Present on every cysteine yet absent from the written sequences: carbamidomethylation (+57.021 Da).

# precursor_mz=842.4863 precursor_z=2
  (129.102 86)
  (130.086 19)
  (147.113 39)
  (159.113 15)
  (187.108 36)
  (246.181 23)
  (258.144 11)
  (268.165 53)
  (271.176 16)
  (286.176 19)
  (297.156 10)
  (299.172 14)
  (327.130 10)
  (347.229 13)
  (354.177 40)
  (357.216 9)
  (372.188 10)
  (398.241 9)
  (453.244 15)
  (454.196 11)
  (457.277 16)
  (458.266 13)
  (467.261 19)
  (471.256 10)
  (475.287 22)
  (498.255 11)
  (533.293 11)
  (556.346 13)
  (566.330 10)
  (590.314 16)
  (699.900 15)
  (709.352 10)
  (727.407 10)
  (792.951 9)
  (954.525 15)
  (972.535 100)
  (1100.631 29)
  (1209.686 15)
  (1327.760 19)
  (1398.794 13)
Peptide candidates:
  VSVAGGIKPATIDQTVK	0.99
Mods: none; Chemical formula: C74H130N20O24; Precursor error: +0.8 ppm; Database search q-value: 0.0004; Precursor neutral mass: 1682.958 Da
Peak identities: 129.102 = y1-H2O+, 130.086 = y1-NH3+, 147.113 = y1+, 159.113 = a2+, 187.108 = b2+, 246.181 = y2+, 258.144 = internal SVA, 268.165 = b3-H2O+, 286.176 = b3+, 299.172 = internal AGGI, 347.229 = y3+, 357.216 = b4+, 398.241 = internal KPAT, 453.244 = b6-H2O+, 457.277 = y4-H2O+, 458.266 = y4-NH3+, 471.256 = b6+, 475.287 = y4+, 498.255 = internal PATID, 566.330 = b7-H2O+, 590.314 = y5+, 699.900 = y14++, 792.951 = y16++, 954.525 = y9-H2O+, 972.535 = y9+, 1100.631 = y10+, 1209.686 = b13+, 1327.760 = y13+, 1398.794 = y14+

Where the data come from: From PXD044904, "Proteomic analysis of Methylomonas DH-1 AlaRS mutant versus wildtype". Sampled organism(s): Methylomonas sp. The study asks why a single-point mutation (L219M) in alanyl-tRNA synthetase raises lactate tolerance in the methanotroph Methylomonas sp. DH-1. Whole-cell proteomes of strains carrying wild-type AlaRS or AlaRS L219M were compared under normal growth and lactate stress. Conditions of this sample: strain: DH-1; material: cells; medium: nitrate mineral salts medium with 20% methane. Proteolysis: trypsin. Instrument: Q Exactive Plus; fragmentation: HCD.